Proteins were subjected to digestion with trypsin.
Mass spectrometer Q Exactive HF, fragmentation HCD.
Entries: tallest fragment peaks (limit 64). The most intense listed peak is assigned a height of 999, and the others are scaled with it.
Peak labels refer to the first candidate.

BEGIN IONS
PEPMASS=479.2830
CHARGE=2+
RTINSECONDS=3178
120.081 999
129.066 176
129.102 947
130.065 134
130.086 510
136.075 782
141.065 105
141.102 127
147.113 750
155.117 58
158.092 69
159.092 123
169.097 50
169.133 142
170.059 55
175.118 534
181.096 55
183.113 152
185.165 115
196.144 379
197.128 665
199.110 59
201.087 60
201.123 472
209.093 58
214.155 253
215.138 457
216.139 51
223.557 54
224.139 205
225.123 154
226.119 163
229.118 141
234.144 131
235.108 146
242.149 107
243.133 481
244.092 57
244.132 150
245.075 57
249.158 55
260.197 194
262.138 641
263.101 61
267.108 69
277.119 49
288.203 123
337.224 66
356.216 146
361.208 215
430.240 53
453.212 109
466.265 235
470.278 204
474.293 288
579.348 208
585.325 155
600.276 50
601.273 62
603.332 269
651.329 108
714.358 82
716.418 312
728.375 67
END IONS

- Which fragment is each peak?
  147.113 [y1+]; 262.138 [y2+]; 361.208 [y3+]; 474.293 [y4+]; 603.332 [y5+]; 716.418 [y6+]; 242.149 [b2+]; 129.102 [y1-H2O+]; 130.086 [y1-NH3+]; 244.132 [y2-H2O+]; 585.325 [y5-H2O+]; 224.139 [b2-H2O+]; 225.123 [b2-NH3+]; 337.224 [b3-H2O+]; 466.265 [b4-H2O+]; 579.348 [b5-H2O+]; 214.155 [a2+]; 470.278 [precursor-H2O++]; 356.216 [internal LLE]

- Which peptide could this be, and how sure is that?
  QLLELVDK (secure, 99%)

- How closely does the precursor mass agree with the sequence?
  Referenced to the computed m/z of 479.2844, the error is -2.9 ppm.